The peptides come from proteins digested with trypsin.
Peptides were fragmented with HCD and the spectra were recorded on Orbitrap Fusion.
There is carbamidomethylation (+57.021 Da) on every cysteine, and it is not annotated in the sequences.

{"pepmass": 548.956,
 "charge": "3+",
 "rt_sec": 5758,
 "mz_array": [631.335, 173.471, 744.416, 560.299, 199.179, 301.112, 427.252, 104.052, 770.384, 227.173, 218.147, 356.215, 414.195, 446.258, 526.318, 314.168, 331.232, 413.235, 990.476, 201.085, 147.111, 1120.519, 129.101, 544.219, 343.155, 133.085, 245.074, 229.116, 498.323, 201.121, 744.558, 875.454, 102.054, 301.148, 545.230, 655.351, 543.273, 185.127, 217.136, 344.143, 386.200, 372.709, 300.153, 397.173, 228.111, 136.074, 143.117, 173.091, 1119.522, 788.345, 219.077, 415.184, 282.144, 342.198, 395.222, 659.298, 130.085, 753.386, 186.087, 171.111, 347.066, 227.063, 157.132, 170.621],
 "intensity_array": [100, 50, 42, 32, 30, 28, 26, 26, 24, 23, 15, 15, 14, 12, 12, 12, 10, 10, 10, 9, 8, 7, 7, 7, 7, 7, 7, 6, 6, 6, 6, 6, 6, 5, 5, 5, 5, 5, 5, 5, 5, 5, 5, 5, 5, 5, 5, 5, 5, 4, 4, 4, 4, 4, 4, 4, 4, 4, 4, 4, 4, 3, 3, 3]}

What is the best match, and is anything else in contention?
LLEAVEDMLANDIAK (99%)

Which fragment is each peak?
147.111 y1; 218.147 y2; 331.232 y3; 446.258 y4; 560.299 y5; 631.335 y6; 744.416 y7; 372.709 y7^2; 875.454 y8; 990.476 y9; 1119.522 y10; 227.173 b2; 356.215 b3; 427.252 b4; 526.318 b5; 770.384 b7; 129.101 y1-H2O; 130.085 y1-NH3; 201.121 y2-NH3; 199.179 a2; 498.323 a5; 543.273 precursor-NH3^3; 143.117 int AV-CO; 157.132 int LA-CO; 171.111 int AV; 173.091 int EA-CO; 185.127 int LA; 186.087 int AN; 201.085 int EA; 227.063 int ED-H2O; 229.116 int VE; 245.074 int ED; 282.144 int EAV-H2O; 300.153 int EAV; 301.112 int AND; 314.168 int LEA; 343.155 int NDI; 344.143 int VED; 413.235 int LEAV; 414.195 int LAND; 102.054 E immonium; 104.052 M immonium